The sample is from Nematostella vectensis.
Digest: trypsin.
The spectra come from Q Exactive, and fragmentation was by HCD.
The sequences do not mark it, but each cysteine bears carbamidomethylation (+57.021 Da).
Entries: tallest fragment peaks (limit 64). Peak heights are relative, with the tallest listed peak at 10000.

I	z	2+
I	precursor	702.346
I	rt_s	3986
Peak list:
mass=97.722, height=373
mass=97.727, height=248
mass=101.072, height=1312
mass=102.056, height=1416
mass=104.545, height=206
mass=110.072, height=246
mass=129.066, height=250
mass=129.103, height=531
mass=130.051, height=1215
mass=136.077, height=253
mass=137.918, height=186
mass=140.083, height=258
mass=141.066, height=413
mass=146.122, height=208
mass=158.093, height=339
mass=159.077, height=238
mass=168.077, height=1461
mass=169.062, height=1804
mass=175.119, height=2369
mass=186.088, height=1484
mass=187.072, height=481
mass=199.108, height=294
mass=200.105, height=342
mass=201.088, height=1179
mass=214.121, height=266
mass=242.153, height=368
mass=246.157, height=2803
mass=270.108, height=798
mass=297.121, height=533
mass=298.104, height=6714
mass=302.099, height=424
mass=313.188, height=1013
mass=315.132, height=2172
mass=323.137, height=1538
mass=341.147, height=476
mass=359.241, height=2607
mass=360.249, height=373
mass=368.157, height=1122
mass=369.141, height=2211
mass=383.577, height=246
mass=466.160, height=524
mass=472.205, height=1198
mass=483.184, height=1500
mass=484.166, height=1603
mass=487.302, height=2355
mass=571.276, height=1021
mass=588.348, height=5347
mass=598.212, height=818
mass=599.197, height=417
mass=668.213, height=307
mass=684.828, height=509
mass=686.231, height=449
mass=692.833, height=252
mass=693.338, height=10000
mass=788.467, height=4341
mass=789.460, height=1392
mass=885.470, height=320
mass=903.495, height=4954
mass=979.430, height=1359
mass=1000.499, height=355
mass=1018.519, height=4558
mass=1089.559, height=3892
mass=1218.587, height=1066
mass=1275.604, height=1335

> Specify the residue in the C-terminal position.
Arginine (R).

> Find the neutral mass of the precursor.
Taking the proton mass 1.00728 off the m/z and then multiplying by 2 gives 1402.677 Da.

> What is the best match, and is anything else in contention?
QGEADDSLTQIAR
Certainty: almost certain, 99%

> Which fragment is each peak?
a1 101.072, Imm-E 102.056, a2 158.093, int GE-CO 159.077, b2-H2O 168.077, b2-NH3 169.062, y1 175.119, b2 186.088, int GE 187.072, int EA 201.088, int QI 242.153, y2 246.157, b3-H2O 297.121, b3-NH3 298.104, int ADD 302.099, int QIA 313.188, b3 315.132, y3 359.241, b4-H2O 368.157, b4-NH3 369.141, b5-H2O 483.184, b5-NH3 484.166, y4 487.302, y5 588.348, b6-H2O 598.212, b6-NH3 599.197, b7-NH3 686.231, p-H2O++ 693.338, y7 788.467, y8 903.495, y9-H2O 1000.499, y9 1018.519, y10 1089.559, y11 1218.587

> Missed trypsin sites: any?
No missed sites.